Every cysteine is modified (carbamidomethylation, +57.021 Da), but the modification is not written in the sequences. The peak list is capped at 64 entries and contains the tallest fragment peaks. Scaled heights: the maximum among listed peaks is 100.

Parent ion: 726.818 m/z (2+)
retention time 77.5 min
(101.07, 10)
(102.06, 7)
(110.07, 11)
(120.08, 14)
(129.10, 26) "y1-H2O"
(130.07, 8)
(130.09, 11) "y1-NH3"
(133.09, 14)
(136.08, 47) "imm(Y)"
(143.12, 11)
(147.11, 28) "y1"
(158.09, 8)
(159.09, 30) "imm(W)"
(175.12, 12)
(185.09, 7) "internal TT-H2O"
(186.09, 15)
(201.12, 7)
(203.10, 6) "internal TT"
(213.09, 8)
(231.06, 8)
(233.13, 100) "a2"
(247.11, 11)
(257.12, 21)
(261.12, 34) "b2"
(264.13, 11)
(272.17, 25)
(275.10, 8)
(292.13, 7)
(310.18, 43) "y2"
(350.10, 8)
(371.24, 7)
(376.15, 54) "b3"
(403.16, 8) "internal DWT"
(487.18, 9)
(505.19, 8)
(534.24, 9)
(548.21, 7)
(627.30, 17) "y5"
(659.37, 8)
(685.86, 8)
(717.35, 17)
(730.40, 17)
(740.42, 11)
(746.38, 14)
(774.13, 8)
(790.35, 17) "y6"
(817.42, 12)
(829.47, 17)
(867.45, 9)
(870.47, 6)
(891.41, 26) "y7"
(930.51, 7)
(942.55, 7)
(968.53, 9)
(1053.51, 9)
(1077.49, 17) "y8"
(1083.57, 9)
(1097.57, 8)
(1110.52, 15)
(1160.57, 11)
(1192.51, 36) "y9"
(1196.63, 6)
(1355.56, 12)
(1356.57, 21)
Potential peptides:
  PYDWTYTTDYK	0.99
PTMs: none | Calculated mass: 1451.6245 Da | Share of listed intensity explained: 50% | Cleavages seen: 7 of 10 | Species: Mus musculus | Observed mass: 1451.621 Da

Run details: Sample source (organism): Mus musculus. The sample: material: retina; genotype: Pde6b rd10 homozygous; health: retinitis pigmentosa model; time: postnatal day 38; setting: dark rearing to postnatal day 28, then cyclic light rearing for 9 days; sex: male. Enzymatic digestion was performed using trypsin. MS instrument: Q Exactive | fragmentation: HCD.